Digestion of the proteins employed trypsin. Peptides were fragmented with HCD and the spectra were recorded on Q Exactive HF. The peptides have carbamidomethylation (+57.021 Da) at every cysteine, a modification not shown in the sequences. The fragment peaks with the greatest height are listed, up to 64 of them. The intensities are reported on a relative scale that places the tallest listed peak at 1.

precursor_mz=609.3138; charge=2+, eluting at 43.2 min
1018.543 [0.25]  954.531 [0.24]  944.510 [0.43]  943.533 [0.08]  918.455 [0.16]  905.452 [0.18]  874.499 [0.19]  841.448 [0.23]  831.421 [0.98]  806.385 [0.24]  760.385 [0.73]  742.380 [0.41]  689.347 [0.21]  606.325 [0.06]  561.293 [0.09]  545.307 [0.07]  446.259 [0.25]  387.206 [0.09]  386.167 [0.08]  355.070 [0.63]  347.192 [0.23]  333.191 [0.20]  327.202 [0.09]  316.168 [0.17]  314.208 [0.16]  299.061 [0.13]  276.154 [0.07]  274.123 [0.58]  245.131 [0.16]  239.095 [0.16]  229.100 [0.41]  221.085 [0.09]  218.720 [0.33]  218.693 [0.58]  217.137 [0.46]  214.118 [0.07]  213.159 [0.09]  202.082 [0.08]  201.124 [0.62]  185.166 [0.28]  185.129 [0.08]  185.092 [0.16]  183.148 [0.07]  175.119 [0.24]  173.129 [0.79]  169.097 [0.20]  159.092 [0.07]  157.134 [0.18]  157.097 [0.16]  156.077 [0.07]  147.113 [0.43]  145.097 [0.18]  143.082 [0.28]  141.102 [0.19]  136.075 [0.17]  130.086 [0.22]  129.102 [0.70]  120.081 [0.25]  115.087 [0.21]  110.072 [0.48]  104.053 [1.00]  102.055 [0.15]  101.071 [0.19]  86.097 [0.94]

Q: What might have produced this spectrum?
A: AAMLAAQDVAEK
Probability: 99%

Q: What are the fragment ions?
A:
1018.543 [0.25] [?]  954.531 [0.24] [?]  944.510 [0.43] [y9]  943.533 [0.08] [?]  918.455 [0.16] [?]  905.452 [0.18] [?]  874.499 [0.19] [?]  841.448 [0.23] [?]  831.421 [0.98] [y8]  806.385 [0.24] [?]  760.385 [0.73] [y7]  742.380 [0.41] [y7-H2O]  689.347 [0.21] [y6]  606.325 [0.06] [?]  561.293 [0.09] [y5]  545.307 [0.07] [?]  446.259 [0.25] [y4]  387.206 [0.09] [b4]  386.167 [0.08] [internal-AAQD]  355.070 [0.63] [?]  347.192 [0.23] [y3]  333.191 [0.20] [?]  327.202 [0.09] [?]  316.168 [0.17] [internal-AML]  314.208 [0.16] [?]  299.061 [0.13] [?]  276.154 [0.07] [y2]  274.123 [0.58] [b3]  245.131 [0.16] [?]  239.095 [0.16] [?]  229.100 [0.41] [?]  221.085 [0.09] [?]  218.720 [0.33] [?]  218.693 [0.58] [?]  217.137 [0.46] [?]  214.118 [0.07] [?]  213.159 [0.09] [?]  202.082 [0.08] [?]  201.124 [0.62] [?]  185.166 [0.28] [?]  185.129 [0.08] [?]  185.092 [0.16] [?]  183.148 [0.07] [?]  175.119 [0.24] [?]  173.129 [0.79] [?]  169.097 [0.20] [?]  159.092 [0.07] [?]  157.134 [0.18] [?]  157.097 [0.16] [?]  156.077 [0.07] [?]  147.113 [0.43] [y1]  145.097 [0.18] [?]  143.082 [0.28] [b2]  141.102 [0.19] [?]  136.075 [0.17] [?]  130.086 [0.22] [y1-NH3]  129.102 [0.70] [y1-H2O]  120.081 [0.25] [?]  115.087 [0.21] [a2]  110.072 [0.48] [?]  104.053 [1.00] [imm(M)]  102.055 [0.15] [imm(E)]  101.071 [0.19] [imm(Q)]  86.097 [0.94] [imm(L/I)]

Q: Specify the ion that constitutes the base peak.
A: Identity of m/z 104.053: imm(M) - the immonium ion of methionine.

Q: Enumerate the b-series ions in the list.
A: b2, b3 and b4.